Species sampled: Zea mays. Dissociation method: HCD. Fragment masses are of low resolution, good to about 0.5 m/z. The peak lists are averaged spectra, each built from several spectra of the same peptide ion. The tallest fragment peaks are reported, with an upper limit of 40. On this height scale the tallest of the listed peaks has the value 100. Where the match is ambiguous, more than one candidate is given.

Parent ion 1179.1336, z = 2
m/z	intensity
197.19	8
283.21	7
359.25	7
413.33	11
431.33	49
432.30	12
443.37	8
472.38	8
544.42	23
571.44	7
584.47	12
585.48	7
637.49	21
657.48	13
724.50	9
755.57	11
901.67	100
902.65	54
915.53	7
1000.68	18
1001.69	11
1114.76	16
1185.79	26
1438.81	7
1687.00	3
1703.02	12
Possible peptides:
- ELDALLSDDSLANVPFLILGNK: high, 90%
Calculated monoisotopic mass: 2356.2526 Da; Matched intensity: 82%; Bond coverage: 8 of 21; Stretches of unproven order: E1-L6, S7-L11, P15-F16, L19-K22
Peak assignments:
* 901.67 = y8
* 902.65 = y8 13C
* 431.33 = y4
* 1185.79 = y11
* 544.42 = y5
* 637.49 = b6-H2O
* 1000.68 = y9
* 1114.76 = y10
* 657.48 = y6
* 1703.02 = y16
* 432.30 = y4 13C
* 413.33 = y4-H2O
* 1001.69 = y9 13C
* 724.50 = b7-H2O
* 1438.81 = b14-H2O